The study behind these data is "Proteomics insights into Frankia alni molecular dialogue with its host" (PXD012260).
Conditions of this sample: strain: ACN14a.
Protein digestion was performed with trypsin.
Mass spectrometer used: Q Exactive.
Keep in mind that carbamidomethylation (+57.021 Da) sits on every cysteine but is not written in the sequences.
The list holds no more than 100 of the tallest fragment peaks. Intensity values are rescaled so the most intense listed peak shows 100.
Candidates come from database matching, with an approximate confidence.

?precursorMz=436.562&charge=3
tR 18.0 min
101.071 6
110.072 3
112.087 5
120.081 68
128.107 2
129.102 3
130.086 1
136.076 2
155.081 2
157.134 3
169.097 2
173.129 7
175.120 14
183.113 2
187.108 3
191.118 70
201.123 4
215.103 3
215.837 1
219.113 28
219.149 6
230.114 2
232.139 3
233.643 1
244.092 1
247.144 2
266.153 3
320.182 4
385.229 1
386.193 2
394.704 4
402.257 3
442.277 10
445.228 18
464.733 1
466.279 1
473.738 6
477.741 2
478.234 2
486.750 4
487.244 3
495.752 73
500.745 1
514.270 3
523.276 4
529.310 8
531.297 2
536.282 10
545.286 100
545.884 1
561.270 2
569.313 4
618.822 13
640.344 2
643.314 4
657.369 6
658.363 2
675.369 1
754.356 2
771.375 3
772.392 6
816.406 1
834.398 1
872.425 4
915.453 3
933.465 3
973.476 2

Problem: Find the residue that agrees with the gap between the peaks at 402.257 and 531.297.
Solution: The residue matching the gap of 129.040 is glutamate (E), residue mass 129.043.

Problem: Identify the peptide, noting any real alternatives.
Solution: AFVTTQEEARR
Posterior probability: 0.99

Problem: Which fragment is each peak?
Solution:
101.07 → immonium Q
112.09 → immonium R-NH3
120.08 → immonium F
173.13 → int VT-CO
175.12 → y1
183.11 → int VT-H2O
191.12 → a2
201.12 → int VT
219.11 → b2
219.15 → int FV-CO
230.11 → int TQ
247.14 → int FV
266.15 → y4++
385.23 → y3-NH3
386.19 → y6-NH3++
394.70 → y6++
402.26 → y3
445.23 → y7++
486.75 → y8-H2O++
487.24 → y8-NH3++
495.75 → y8++
514.27 → y4-NH3
531.30 → y4
536.28 → y9-H2O++
545.29 → y9++
618.82 → y10++
643.31 → y5-NH3
771.38 → y6-NH3
872.43 → y7-NH3
973.48 → y8-NH3